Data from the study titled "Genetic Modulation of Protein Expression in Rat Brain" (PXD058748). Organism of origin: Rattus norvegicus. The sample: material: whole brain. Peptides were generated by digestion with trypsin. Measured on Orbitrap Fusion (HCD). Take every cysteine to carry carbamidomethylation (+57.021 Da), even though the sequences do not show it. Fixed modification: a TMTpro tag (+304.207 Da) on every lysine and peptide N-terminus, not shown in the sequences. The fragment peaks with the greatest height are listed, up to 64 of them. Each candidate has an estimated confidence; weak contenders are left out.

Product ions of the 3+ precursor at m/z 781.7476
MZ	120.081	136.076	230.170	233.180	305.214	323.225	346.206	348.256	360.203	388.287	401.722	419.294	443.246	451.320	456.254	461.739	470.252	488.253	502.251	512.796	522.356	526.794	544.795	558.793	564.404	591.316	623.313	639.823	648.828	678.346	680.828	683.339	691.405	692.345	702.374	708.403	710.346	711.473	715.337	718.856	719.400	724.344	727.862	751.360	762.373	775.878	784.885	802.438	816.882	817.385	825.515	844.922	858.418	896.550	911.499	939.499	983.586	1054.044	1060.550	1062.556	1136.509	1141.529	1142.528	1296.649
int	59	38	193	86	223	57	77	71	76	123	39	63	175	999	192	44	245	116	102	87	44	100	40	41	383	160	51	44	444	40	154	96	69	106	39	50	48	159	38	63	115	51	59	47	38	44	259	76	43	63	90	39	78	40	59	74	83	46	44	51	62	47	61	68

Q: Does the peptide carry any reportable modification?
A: Yes, modified as follows: oxidation on M4.

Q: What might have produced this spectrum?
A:
1. REEM[Oxidation]HLEDSANFIK (confidence 99%)

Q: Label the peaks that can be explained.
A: y1+ 451.32 | y2+ 564.40 | tag ion 305.21 | y3+ 711.47 | b8++ 680.83 | b3+ 719.40 | b5++ 502.25 | y4+ 825.52 | y6+ 983.59 | b4-CH4SO+ 802.44 | b3++ 360.20 | b5-CH4SO+ 939.50 | a3+ 691.41 | b8-CH4SO+ 1296.65 | b11++ isotope 817.39 | imm F 120.08 | b7++ 623.31 | b9++ 724.34 | b11++ 816.88 | b6++ 558.79 | y5+ 896.55 | b3-NH3+ 702.37 | b9-H2O++ 715.34